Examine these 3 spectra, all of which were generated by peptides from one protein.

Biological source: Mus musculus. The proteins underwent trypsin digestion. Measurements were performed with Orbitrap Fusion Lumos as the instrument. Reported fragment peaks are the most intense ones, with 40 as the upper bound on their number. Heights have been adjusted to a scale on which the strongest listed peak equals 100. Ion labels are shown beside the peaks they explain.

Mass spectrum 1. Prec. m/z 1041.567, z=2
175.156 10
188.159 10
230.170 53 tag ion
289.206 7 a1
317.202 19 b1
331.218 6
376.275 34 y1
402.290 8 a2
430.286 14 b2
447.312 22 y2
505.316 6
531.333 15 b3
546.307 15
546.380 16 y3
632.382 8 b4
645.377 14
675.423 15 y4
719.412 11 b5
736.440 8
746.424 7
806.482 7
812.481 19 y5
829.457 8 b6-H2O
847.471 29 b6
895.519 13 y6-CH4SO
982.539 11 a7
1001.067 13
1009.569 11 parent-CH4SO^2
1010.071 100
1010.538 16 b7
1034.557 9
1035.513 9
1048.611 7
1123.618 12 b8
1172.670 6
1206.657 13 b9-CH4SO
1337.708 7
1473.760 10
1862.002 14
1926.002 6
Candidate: [TMT6plex]-SLTTSQYLM[Oxidation]HEVAK[TMT6plex]
Posterior probability: 99%
Not ruled out: none

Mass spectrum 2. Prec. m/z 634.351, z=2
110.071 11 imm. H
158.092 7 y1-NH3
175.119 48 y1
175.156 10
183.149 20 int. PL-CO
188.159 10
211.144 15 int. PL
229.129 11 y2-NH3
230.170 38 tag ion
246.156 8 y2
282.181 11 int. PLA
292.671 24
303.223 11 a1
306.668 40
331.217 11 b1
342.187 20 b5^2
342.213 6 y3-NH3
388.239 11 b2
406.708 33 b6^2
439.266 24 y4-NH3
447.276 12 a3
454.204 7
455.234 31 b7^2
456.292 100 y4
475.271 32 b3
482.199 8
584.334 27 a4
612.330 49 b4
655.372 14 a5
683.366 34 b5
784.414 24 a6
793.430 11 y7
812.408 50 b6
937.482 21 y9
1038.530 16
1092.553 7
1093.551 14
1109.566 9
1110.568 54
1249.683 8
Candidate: [TMT6plex]-TGSHAEPLAR
Posterior probability: 99%
Not ruled out: none

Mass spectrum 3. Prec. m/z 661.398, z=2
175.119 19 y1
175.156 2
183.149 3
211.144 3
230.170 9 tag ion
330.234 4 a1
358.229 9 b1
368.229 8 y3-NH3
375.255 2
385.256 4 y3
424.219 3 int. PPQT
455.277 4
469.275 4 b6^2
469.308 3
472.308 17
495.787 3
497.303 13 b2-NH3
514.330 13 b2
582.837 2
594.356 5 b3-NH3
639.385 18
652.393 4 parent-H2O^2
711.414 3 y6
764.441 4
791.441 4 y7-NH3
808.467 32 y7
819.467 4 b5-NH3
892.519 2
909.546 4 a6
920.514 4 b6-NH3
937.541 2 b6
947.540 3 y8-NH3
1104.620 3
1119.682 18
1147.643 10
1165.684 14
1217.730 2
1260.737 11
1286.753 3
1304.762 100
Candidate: [TMT6plex]-QRPPQTPLR
Posterior probability: 99%
Not ruled out: none

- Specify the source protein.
  Constitutive coactivator of PPAR-gamma-like protein 1 (FAM120A, Q6A0A9).

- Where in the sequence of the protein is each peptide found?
  QRPPQTPLR (37-45), SLTTSQYLMHEVAK (211-224), TGSHAEPLAR (483-492).

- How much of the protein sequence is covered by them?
  Coverage 3% (33/1112 residues).